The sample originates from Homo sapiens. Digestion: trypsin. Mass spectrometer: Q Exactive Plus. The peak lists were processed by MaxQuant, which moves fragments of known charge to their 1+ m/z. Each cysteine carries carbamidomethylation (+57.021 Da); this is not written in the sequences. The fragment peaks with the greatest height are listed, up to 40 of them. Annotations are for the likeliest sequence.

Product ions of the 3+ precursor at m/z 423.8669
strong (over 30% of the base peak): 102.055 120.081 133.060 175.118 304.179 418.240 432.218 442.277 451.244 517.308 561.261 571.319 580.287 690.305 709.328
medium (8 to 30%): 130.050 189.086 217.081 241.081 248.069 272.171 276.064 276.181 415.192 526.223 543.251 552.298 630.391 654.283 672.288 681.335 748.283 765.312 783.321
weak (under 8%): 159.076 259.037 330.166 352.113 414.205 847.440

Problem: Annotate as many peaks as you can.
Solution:
175.118 y1 +R
432.218 y3 +QE
561.261 y4 +E
690.305 y5 +E
304.179 b2 +RF
451.244 b3 +F
580.287 b4 +E
709.328 b5 +E
414.205 y3-H2O
415.192 y3-NH3
543.251 y4-H2O
672.288 y5-H2O
276.181 a2
681.335 a5
102.055 immonium E
120.081 immonium F

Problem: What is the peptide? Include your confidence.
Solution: RFFEEEQER
Certainty: confident

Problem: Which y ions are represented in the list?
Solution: y1, y3, y4 and y5.

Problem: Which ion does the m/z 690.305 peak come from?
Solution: The peak at m/z 690.305 is the ion y5, which here means the last 5 residues (EEQER), charge 1+.

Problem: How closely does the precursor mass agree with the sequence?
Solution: The theoretical value, m/z 423.8668, yields a relative error of +0.2 ppm.